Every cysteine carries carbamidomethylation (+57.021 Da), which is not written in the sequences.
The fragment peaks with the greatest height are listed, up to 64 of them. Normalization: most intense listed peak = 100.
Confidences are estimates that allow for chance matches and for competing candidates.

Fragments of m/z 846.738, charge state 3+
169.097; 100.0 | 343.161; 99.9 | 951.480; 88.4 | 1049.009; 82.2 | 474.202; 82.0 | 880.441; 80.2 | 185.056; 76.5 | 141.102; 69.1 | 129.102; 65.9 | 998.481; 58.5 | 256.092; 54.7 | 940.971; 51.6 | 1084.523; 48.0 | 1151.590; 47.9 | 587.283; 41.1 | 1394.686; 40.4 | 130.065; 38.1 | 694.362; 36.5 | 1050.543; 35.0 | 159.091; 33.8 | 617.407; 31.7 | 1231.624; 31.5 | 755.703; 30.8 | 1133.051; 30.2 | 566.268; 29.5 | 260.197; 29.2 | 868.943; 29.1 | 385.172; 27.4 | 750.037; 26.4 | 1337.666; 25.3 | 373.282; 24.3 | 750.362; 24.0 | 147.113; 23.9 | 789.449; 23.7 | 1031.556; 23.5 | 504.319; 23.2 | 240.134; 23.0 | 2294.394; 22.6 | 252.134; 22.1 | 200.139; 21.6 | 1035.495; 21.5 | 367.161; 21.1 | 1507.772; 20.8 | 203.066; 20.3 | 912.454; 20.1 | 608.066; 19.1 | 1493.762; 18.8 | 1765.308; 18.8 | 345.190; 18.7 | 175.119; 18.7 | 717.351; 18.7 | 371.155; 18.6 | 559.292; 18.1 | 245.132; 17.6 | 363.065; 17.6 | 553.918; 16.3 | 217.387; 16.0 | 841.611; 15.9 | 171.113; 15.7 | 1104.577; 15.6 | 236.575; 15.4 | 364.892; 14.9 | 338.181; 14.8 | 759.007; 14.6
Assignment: DSAPATDGSGTALGWTVAWKNNYR
Estimated probability: 99%
Lower-ranked matches: none
PTMs: none; Molecular formula: C111H164N32O37; Calculated mass: 2537.1935 Da; Share of listed intensity explained: 61%; Backbone bonds with an ion: 19 of 23; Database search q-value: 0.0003; Stretches of unproven order: D1-S2, G10-A12
Peak identities: int. AP-CO = 141.102; immonium W = 159.091; int. AP = 169.097; int. LG = 171.113; y1 = 175.119; b2-H2O = 185.056; b2 = 203.066; int. APA = 240.134; b3-H2O = 256.092; y2 = 338.181; a4 = 343.161; b4 = 371.155; int. PATD = 385.172; y4 = 566.268; y5 = 694.362; y21+++ = 755.703; y15++ = 868.943; y6 = 880.441; y16++ = 912.454; y17++ = 940.971; y7 = 951.480; y18++ = 998.481; y19++ = 1049.009; y8 = 1050.543; y20++ = 1084.523; y21++ = 1133.051; y9 = 1151.590; y10 = 1337.666; y11 = 1394.686; y12 = 1507.772

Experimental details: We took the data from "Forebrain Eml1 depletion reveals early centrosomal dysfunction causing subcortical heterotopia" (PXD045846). Organism of origin: Mus musculus. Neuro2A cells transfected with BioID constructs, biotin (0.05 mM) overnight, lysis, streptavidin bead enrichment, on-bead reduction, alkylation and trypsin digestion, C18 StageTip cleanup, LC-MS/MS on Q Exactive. Proteins were proteolysed with trypsin. Instrument: Q Exactive (fragmentation by HCD).